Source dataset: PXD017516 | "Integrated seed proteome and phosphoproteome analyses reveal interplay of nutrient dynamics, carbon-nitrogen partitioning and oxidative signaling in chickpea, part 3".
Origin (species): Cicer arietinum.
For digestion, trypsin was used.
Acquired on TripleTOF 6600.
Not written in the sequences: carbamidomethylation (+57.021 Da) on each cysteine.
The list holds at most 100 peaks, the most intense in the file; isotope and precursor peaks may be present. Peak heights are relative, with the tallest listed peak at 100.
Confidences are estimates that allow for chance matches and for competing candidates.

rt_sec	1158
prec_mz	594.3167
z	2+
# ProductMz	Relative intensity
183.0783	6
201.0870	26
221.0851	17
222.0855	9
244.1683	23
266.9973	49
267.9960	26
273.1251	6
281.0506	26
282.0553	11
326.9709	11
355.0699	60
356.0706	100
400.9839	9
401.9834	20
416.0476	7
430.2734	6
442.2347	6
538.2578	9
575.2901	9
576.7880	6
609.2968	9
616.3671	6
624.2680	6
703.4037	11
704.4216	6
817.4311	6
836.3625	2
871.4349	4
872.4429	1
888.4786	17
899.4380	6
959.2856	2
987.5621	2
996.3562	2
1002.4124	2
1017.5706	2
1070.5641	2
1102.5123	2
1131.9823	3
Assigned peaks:
m/z 183.08: b2-H2O
m/z 201.09: b2
m/z 244.17: y2
m/z 430.27: y4
m/z 616.37: y6
m/z 703.40: y7
m/z 817.43: y8
m/z 871.43: y9-NH3
m/z 872.44: y9-NH3 isotope
m/z 888.48: y9
m/z 987.56: y10
Interpretation: EAVANSSVSVPK
Confidence: 0.99
Runners-up: none close
Modifications: none
Molecular formula: C50H86N14O19
Calculated mass: 1186.6194 Da
Mass error: -0.4 ppm
Intensity explained: 20%
Source protein: isoleucine--tRNA ligase (LOC101506446, A0A1S2YJS6)
Residues whose order the peaks leave open: E1-A2, S7-V8, S9-V10, P11-K12